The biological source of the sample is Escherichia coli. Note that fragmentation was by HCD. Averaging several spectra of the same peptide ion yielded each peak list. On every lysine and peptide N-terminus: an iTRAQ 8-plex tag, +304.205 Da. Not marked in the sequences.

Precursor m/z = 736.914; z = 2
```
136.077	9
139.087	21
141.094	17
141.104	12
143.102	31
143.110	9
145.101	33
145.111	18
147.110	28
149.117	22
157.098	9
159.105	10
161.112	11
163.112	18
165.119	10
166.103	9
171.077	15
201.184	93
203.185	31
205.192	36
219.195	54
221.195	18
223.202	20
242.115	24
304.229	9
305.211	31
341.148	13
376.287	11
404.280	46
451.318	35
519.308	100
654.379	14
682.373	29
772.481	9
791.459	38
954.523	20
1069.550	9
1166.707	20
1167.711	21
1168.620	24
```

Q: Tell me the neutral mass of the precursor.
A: The neutral mass is 1471.813 Da, from (m/z − 1.00728) × 2.

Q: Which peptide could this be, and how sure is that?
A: VDYPGGEK
Chance of being right: 0.99

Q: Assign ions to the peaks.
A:
immonium Y: 136.077
intact tag: 305.211
internal PGGE: 341.148
a1: 376.287
b1: 404.280
y1: 451.318
b2: 519.308
a3: 654.379
b3: 682.373
y5: 791.459
y6: 954.523
y7: 1069.550

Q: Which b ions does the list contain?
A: b1, b2 and b3.

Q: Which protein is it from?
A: Trehalose-6-phosphate hydrolase (treC, P28904), residues 282 to 289.

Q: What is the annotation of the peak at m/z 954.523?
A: The ion observed at m/z 954.523 is y6. It represents the last 6 residues (YPGGEK), charge 1+.

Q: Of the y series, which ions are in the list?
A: y1, y5, y6 and y7.